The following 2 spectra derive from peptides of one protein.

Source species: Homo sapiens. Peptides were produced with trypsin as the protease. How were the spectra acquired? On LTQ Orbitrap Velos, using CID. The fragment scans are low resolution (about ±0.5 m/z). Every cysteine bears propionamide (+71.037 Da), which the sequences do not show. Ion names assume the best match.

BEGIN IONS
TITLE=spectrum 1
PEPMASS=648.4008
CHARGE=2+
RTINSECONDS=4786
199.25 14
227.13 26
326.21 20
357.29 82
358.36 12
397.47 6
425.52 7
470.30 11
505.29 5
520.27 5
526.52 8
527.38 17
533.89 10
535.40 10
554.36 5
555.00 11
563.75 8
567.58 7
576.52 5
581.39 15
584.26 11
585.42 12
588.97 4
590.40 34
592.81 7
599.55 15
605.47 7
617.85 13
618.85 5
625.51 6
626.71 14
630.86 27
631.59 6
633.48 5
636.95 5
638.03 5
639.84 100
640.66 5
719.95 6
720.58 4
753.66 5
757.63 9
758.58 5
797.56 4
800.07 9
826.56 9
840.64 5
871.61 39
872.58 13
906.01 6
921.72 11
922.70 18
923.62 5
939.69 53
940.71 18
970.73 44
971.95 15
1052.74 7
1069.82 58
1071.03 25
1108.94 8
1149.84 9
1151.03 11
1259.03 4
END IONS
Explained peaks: {"357.29": "y3", "470.30": "y4", "527.38": "y5", "757.63": "y7", "871.61": "y8", "970.73": "y9", "1069.82": "y10", "535.40": "y10 2+", "227.13": "b2", "326.21": "b3", "425.52": "b4", "826.56": "b8", "939.69": "b9", "1149.84": "b11", "1052.74": "y10-NH3", "921.72": "b9-H2O", "922.70": "b9-NH3", "199.25": "a2", "397.47": "a4", "639.84": "prec-H2O 2+", "358.36": "y3 isotope", "758.58": "y7 isotope", "872.58": "y8 isotope", "923.62": "b9-NH3 isotope", "940.71": "b9 isotope"}
Ranked matches:
  IIVVNTEGIPIK (very strong, 99%)

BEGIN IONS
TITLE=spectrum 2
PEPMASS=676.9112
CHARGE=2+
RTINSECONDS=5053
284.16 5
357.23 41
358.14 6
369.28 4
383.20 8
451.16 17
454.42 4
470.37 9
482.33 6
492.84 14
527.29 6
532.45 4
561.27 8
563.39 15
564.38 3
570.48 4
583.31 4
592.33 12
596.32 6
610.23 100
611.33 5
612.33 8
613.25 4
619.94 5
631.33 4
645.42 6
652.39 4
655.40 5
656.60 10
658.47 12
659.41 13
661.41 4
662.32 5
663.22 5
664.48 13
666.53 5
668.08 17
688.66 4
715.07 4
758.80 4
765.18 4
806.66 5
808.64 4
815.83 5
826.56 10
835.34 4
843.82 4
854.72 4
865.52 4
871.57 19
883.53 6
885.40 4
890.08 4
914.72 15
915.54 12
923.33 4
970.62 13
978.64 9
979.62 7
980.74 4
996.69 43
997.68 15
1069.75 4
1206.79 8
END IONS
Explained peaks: {"357.23": "y3", "470.37": "y4", "527.29": "y5", "656.60": "y6", "871.57": "y8", "970.62": "y9", "1069.75": "y10", "592.33": "y11 2+", "284.16": "b3", "383.20": "b4", "482.33": "b5", "596.32": "b6", "826.56": "b8", "883.53": "b9", "996.69": "b10", "1206.79": "b12", "865.52": "b9-H2O", "978.64": "b10-H2O", "454.42": "a5", "668.08": "prec-H2O 2+", "358.14": "y3 isotope", "997.68": "b10 isotope"}
Ranked matches:
  GIIVVNTEGIPIK (very strong, 99%)

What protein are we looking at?
Dynein light chain roadblock-type 1 (DYNLRB1, Q9NP97).

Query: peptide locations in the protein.
GIIVVNTEGIPIK (19-31), IIVVNTEGIPIK (20-31).

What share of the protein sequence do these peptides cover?
Of 96 residues, they cover 13 (14%).